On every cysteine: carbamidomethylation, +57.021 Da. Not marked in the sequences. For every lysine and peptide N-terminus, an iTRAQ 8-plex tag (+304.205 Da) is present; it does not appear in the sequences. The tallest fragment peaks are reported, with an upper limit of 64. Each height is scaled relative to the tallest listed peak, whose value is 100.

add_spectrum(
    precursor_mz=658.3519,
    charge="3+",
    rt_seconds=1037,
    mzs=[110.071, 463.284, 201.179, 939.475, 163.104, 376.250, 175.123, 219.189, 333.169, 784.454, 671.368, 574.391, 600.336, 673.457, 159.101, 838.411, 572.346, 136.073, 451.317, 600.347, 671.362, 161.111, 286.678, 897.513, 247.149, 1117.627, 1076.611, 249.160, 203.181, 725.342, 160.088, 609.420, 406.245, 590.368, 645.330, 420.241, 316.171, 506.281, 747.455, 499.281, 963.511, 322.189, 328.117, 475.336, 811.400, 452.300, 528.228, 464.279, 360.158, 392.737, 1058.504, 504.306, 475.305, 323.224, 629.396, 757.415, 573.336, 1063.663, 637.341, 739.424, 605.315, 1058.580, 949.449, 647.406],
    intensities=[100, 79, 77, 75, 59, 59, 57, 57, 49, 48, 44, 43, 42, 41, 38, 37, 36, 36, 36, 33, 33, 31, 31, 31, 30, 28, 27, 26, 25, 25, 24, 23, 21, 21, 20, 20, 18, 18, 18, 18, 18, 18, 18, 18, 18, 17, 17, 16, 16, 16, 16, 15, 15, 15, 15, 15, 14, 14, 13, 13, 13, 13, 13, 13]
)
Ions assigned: 110.071: immonium H; 136.073: immonium Y; 322.189: internal-HAL; 392.737: b5^2+; 463.284: b2; 572.346: a3; 600.336: b3; 671.368: b4; 725.342: y6; 784.454: b5; 838.411: y7; 939.475: y8; 1058.504: y9-H2O; 1117.627: b8-H2O
Ranking:
1. TGHALLHTLYGQAMR (confidence 0.99)
Theoretical neutral mass: 1972.0620 Da; Precursor mass error: -14.2 ppm; Intensity explained: 31%; Backbone bonds with an ion: 7 of 14; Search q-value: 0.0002; Observed mass: 1972.034 Da; Order taken from the database: T1-G2, L6-H7, Y10-R15

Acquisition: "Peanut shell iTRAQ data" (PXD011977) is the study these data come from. The biological source of the sample is Arachis hypogaea. The sample was digested using trypsin. These spectra were measured on TripleTOF 5600.